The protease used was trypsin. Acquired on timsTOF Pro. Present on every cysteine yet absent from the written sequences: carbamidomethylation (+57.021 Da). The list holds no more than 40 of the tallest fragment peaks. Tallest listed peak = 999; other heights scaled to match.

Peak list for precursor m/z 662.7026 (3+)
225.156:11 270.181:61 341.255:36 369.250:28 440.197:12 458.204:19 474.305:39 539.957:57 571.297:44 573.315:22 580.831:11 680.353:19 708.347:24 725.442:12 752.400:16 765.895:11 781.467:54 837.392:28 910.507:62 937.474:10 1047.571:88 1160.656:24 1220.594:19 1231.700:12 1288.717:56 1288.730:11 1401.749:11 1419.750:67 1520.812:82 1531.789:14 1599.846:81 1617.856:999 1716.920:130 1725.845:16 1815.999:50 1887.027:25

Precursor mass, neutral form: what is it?
1985.086 Da, where the mass equals 3 times (m/z − 1.00728).

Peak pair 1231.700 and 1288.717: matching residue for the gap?
Between the peaks lies a gap of 57.017, matching glycine (G), for which the residue mass is 57.021.

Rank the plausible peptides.
VAVVPTMGALHEGHLSLVR
Est. probability: 0.99

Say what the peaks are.
1617.856 y15 | 1716.920 y16 | 1047.571 y9 | 1520.812 y14 | 1599.846 b16 | 1419.750 y13 | 910.507 y8 | 270.181 b3 | 1288.717 y12 | 781.467 y7 | 1815.999 y17 | 474.305 y4 | 341.255 a4 | 369.250 b4 | 1887.027 y18 | 1160.656 y10 | 458.204 int(PTMGA) | 752.400 y14-17^2+ | 1231.700 y11 | 580.831 y10^2+ | 1401.749 y13-18

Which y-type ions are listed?
y4, y7, y8, y9, y10, y11, y12, y13, y14, y15, y16, y17 and y18.

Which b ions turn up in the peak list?
b3, b4 and b16.

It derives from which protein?
Pantothenate synthetase (panC, Q9A6C8), residues 27 to 45.

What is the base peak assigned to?
That's y15 at m/z 1617.856, in other words the last 15 residues (PTMGALHEGHLSLVR), charge 1+.